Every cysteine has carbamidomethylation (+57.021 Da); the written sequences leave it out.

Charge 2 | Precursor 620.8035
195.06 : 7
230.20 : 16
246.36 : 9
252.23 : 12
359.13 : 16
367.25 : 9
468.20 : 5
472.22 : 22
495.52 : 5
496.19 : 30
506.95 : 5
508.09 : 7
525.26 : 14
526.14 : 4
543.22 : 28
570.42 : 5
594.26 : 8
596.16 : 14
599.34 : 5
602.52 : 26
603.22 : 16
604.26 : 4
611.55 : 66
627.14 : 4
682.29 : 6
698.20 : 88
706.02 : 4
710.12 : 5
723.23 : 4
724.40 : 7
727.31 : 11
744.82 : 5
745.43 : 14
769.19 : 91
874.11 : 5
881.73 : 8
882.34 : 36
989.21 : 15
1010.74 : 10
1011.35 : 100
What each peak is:
| m/z | ion |
|---|---|
| 1011.35 | y9 |
| 769.19 | y7 |
| 698.20 | y6 |
| 611.55 | prec-H2O²⁺ |
| 882.34 | y8 |
| 496.19 | y4 |
| 543.22 | b5 |
| 472.22 | b4 |
| 230.20 | b2 |
| 359.13 | b3 |
| 989.21 | b9 |
| 525.26 | b5-H2O |
| 745.43 | b7 |
| 596.16 | b6-H2O |
| 252.23 | y2 |
| 727.31 | b7-H2O |
| 367.25 | y3 |
| 874.11 | b8 |
| 570.42 | y10²⁺ |
| 627.14 | y5 |
First choice: TQELAAMEDAR(+6.02) (99%)
Elemental formula: C43[13C]6H83N15O20S
Theoretical neutral mass: 1239.5861 Da
Precursor mass error: +5.1 ppm
Source protein: Pleckstrin homology-like domain family B member 2 (Phldb2, Q8K1N2)
Organism: Mus musculus
Measured neutral mass: 1239.592 Da

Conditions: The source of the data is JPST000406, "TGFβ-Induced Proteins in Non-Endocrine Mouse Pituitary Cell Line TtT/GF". Sample from Mus musculus. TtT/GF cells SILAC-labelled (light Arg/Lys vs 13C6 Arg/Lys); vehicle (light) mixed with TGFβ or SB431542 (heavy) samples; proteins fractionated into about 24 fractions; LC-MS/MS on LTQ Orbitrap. Protein cleavage by trypsin. Acquisition instrument: LTQ Orbitrap. Fragment masses are of low resolution, good to about 0.5 m/z.